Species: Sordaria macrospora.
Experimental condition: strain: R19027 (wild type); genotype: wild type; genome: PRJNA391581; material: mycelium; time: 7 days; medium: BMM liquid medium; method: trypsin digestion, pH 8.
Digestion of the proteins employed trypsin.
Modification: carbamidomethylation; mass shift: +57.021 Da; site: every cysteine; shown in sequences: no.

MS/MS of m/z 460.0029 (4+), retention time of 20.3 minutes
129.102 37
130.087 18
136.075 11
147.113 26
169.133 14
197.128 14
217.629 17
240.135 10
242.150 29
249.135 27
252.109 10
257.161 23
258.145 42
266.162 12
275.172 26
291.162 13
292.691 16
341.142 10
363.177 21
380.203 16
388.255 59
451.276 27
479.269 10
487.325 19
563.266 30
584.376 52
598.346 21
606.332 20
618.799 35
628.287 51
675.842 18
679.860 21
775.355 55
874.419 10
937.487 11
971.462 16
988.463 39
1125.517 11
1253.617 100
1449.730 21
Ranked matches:
1. KHNVFMRPQDPVIQK (0.99)
Calculated monoisotopic mass: 1835.9829 Da | Cleavages seen: 9 of 14 | Source protein: hydroxyacylglutathione hydrolase (SMACR_02597, A0A8S9A722) | Neutral mass: 1835.982 Da | Order not fixed by the main ion series: K1-H2, M6-D10
Assigned peaks: y1-H2O 129.102 | y1-NH3 130.087 | y1 147.113 | internal PV-CO 169.133 | internal PV 197.128 | b4^2+ 240.135 | internal IQ 242.150 | b2-NH3 249.135 | internal HN 252.109 | y2-H2O 257.161 | y2-NH3 258.145 | b2 266.162 | y2 275.172 | y5^2+ 292.691 | internal PQD 341.142 | b3-NH3 363.177 | b3 380.203 | y3 388.255 | a4 451.276 | b4 479.269 | y4 487.325 | y5 584.376 | y10^2+ 606.332 | b10-NH3^2+ 618.799 | b11^2+ 675.842 | y11^2+ 679.860 | b10 1253.617 | b12 1449.730